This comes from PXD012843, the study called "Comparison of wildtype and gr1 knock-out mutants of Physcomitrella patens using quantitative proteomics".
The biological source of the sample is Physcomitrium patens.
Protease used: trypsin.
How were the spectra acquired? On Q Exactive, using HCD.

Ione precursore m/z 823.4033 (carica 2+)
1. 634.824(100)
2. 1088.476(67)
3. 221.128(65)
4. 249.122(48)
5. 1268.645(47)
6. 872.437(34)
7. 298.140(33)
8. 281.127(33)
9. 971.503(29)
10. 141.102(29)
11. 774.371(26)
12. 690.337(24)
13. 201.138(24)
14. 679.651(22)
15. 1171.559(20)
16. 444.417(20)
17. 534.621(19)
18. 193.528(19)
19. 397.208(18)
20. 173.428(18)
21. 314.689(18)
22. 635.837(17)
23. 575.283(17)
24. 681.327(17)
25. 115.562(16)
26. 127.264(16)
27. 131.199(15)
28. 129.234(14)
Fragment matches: 872.437 y7; 971.503 y8; 1268.645 y11; 634.824 y11^2; 249.122 b2; 774.371 b7; 690.337 y12-H2O^2; 221.128 a2; 298.140 internal PEA; 397.208 internal PEAV
Shortlist:
* TFEPEAVVHFGEQR: 90%
Modifications: none
Theoretical neutral mass: 1644.7896 Da
Intensity explained: 52%
Bonds covered: 4 of 13
Protein match: NAD-dependent epimerase/dehydratase domain-containing protein (LOC112287615, A0A2K1JYE5)
Position in protein: 184-197
Taxon: Physcomitrium patens
Order taken from the database: T1-F2, P4-A6, V8-R14